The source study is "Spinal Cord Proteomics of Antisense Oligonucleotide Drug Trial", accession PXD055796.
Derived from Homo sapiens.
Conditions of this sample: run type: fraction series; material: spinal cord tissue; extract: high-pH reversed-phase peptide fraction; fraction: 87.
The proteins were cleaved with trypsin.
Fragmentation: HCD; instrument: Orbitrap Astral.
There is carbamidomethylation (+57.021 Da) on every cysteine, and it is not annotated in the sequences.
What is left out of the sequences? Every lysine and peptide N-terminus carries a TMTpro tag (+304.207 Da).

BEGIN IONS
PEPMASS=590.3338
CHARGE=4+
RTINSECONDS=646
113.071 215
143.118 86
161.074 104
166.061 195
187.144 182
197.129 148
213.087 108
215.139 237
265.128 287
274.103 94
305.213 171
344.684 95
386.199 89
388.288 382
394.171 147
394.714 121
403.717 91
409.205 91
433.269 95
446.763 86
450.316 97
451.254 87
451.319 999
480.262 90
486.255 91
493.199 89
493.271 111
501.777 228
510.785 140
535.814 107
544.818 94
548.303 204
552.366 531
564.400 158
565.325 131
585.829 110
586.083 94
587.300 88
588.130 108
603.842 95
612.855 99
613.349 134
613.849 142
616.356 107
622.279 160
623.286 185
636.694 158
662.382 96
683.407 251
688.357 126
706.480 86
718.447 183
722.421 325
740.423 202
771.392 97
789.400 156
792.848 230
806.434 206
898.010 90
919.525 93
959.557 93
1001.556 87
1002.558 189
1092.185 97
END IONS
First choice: QDR(cit)TLTIVDTGIGMTK, fairly high, 90%
PTMs: citrullination on R3
Chemical formula: C89[13C]14H178N22[15N]4O33S
Theoretical neutral mass: 2357.3121 Da
Precursor error: -2.6 ppm
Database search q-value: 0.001
Measured neutral mass: 2357.306 Da
Residues whose order the peaks leave open: R3-T4, V8-I12
Labelled peaks:
- 451.32: y1
- 552.37: y2
- 683.41: y3
- 740.42: y4
- 613.35: y9²⁺
- 433.27: b1
- 548.30: b2
- 806.43: b4
- 403.72: b4²⁺
- 919.53: b5
- 510.79: b6²⁺
- 722.42: y4-H2O
- 446.76: y6-H2O²⁺
- 688.36: b3-NH3
- 344.68: b3-NH3²⁺
- 789.40: b4-NH3
- 394.71: b4-H2O²⁺
- 451.25: b5-H2O²⁺
- 1002.56: b6-H2O
- 501.78: b6-H2O²⁺
- 585.83: p-H2O⁴⁺
- 586.08: p-NH3⁴⁺
- 187.14: internal TL-CO
- 197.13: internal TL-H2O
- 215.14: internal TL
- 274.10: internal DTG
- 305.21: tag ion
- 613.85: y9²⁺ 13C